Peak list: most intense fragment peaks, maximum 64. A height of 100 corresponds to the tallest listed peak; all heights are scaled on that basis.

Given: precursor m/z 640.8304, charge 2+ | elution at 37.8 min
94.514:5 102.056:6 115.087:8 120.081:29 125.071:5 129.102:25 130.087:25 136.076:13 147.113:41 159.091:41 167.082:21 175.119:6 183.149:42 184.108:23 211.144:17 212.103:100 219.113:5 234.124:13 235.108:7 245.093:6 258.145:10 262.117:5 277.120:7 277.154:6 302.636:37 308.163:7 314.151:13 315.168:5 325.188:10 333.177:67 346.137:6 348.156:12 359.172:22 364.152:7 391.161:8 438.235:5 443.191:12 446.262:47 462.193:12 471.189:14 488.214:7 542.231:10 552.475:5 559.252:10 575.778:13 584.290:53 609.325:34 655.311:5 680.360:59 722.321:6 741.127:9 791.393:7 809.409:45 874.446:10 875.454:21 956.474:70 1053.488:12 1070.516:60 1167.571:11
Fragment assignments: 147.113 y1 +K, 333.177 y3 +GE, 446.262 y4 +L, 609.325 y5 +Y, 680.360 y6 +A, 809.409 y7 +E, 956.474 y8 +F, 1070.516 y9 +N, 1167.571 y10 +P, 584.290 y10++, 211.144 b2 +LP, 325.188 b3 +N, 129.102 y1-H2O, 130.087 y1-NH3, 258.145 y2-H2O, 315.168 y3-H2O, 791.393 y7-H2O, 1053.488 y9-NH3, 575.778 y10-NH3++, 308.163 b3-NH3, 655.311 b6-NH3, 183.149 a2, 184.108 internal-PN-CO, 212.103 internal-PN, 234.124 internal-NF-CO, 235.108 internal-AY, 262.117 internal-NF, 277.120 internal-FE, 277.154 internal-YL, 346.137 internal-EAY-H2O, 348.156 internal-FEA, 359.172 internal-PNF, 364.152 internal-EAY, 391.161 internal-NFE, 488.214 internal-PNFE, 559.252 internal-PNFEA, 722.321 internal-PNFEAY, 102.056 Imm-E, 120.081 Imm-F, 136.076 Imm-Y
Top hit: LPNFEAYLGEK - 99%
Formula: C60H89N13O18 | Precursor mass error: +1.1 ppm | Cleavages seen: 9 of 10 | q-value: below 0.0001 | Order taken from the database: G9-E10

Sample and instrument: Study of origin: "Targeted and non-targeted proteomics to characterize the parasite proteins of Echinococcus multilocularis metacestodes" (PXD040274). The sample under study is from Echinococcus multilocularis. Vesicle tissue lysed in 8 M urea, reduced, alkylated, short SDS-PAGE, lane cut into five slices, in-gel trypsin digestion; nanoLC C18 40-min gradient on Q Exactive, data-dependent top-10 label-free acquisition. Conditions of this sample: material: metacestode vesicle tissue; method: nanoLC C18, Q Exactive, data-dependent label-free. The peptides come from proteins digested with trypsin. Spectra were acquired by HCD fragmentation.